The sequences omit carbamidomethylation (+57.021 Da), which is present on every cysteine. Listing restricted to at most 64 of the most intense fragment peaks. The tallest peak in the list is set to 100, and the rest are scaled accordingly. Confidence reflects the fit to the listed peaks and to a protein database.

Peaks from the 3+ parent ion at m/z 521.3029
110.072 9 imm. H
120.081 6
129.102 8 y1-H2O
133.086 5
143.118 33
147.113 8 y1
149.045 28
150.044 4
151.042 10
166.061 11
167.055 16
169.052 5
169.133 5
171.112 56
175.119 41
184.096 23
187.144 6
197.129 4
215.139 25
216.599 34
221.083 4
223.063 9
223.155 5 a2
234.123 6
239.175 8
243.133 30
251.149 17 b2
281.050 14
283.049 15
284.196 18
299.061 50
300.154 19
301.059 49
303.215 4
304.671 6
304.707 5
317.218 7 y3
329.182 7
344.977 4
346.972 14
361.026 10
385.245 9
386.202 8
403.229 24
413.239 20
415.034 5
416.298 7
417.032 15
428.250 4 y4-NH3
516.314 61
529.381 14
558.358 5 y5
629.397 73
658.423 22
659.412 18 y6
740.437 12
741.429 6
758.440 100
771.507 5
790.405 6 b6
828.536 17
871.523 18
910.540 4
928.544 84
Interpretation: IHPVDK[Succinyl]LTIQGLK
P(correct): 90%
PTMs: succinylation on K6; Calculated monoisotopic mass: 1560.8875 Da; Explained intensity: 7%; Source protein: Aconitate hydratase, mitochondrial (Aco2, Q99KI0); Protein's organism: Mus musculus; Residues the ladder does not order: I1-H2, P3-K6, I9-Q10, G11-L12

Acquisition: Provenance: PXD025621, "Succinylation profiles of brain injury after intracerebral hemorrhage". Source organism: Mus musculus. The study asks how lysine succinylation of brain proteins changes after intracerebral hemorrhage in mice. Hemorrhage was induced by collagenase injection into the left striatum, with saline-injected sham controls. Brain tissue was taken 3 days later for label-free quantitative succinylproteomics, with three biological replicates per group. Digestion of the proteins employed trypsin. Acquired on Q Exactive HF with HCD.